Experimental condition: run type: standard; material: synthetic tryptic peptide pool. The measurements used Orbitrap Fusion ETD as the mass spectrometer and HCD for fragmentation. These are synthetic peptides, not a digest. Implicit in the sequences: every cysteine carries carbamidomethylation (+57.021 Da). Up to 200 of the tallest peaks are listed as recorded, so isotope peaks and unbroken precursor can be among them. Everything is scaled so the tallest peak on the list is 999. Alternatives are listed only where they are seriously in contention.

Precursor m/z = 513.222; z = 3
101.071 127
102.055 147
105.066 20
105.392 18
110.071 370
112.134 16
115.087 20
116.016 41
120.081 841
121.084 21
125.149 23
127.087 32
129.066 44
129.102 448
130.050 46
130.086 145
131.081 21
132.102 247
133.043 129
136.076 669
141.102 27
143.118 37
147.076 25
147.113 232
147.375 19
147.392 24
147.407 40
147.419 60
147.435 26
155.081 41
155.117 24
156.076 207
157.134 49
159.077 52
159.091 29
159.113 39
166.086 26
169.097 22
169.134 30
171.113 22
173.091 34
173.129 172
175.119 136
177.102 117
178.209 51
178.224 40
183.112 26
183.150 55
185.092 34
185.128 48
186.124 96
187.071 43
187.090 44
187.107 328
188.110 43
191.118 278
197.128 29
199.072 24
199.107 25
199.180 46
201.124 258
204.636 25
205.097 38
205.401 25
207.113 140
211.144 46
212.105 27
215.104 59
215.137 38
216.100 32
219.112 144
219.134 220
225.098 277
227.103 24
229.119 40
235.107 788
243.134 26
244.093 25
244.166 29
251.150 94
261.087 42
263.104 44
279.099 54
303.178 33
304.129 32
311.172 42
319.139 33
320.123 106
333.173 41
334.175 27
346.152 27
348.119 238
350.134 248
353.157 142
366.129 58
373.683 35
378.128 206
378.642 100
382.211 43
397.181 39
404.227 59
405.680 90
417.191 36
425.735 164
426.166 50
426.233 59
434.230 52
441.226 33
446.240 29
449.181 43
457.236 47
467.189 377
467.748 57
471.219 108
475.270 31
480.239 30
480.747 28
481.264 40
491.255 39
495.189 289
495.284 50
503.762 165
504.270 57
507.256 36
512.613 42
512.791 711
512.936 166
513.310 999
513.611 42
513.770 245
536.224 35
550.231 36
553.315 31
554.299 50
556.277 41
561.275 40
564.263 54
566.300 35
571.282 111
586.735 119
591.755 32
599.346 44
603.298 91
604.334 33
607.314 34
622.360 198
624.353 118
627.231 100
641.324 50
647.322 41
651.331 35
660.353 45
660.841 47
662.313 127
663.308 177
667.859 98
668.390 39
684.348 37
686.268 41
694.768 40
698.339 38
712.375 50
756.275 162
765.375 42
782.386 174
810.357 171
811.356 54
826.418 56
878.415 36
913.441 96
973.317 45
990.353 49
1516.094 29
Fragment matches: 132.102 y1+ | 219.134 y2+ | 622.360 y6+ | 782.386 y7+ | 225.098 b2+ | 353.157 b3+ | 627.231 b5+ | 756.275 b6+ | 378.642 b6++ | 973.317 b8+ | 586.735 b10++ | 201.124 y2-H2O+ | 346.152 internal-CGK | 404.227 internal-GKAF | 417.191 internal-CGKA | 101.071 Q immonium | 102.055 E immonium | 110.071 H immonium | 120.081 F immonium | 133.043 C(cam) immonium | 121.084 F immonium isotope
Peptide: SHQCNECGKAFSL, 99%
Formula: C62H96N20O22S2 | Monoisotopic mass: 1536.6449 Da | Share of listed intensity explained: 22% | Bonds covered: 9 of 12 | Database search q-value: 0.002 | Termini: one end was not made by the enzyme